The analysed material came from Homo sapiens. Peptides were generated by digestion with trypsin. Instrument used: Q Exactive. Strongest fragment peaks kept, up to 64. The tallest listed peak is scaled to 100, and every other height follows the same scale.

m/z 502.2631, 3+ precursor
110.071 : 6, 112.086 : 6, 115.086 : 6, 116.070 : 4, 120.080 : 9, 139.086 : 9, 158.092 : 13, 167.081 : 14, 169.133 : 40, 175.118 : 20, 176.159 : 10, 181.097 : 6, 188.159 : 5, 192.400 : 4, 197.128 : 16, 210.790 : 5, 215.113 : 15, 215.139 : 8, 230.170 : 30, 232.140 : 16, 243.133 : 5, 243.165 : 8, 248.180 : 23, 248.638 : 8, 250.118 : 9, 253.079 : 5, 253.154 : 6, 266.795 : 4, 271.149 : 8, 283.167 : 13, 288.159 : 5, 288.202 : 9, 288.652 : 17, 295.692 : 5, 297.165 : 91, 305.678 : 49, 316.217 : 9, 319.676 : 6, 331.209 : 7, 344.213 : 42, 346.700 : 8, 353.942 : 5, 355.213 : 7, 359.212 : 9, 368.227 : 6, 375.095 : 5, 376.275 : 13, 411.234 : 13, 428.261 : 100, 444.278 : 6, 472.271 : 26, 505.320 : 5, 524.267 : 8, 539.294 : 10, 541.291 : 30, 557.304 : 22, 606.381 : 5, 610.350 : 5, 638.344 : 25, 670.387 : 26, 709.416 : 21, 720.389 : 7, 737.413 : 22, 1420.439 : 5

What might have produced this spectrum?
1) [TMT6plex]-NQS[Phospho]PVLEPVGR (high)

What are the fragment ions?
{"y1+": 175.118, "y2+": 232.140, "y3+": 331.209, "y4+": 428.261, "y5+": 557.304, "y6+": 670.387, "b1+": 344.213, "b2+": 472.271, "y1-NH3+": 158.092, "y2-NH3+": 215.113, "y4-NH3+": 411.234, "y5-H2O+": 539.294, "b3-H3PO4+": 541.291, "b4-H3PO4+": 638.344, "b5-H3PO4+": 737.413, "a1+": 316.217, "a2+": 444.278, "internal PV-CO": 169.133, "internal PV": 197.128, "internal LE-CO": 215.139, "internal LE": 243.133, "imm. R-NH3": 112.086, "whole tag": 230.170}

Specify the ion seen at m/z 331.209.
Ion y3+ is the peak at m/z 331.209: the last 3 residues (VGR), charge 1+.

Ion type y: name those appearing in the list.
y1, y2, y3, y4, y5 and y6.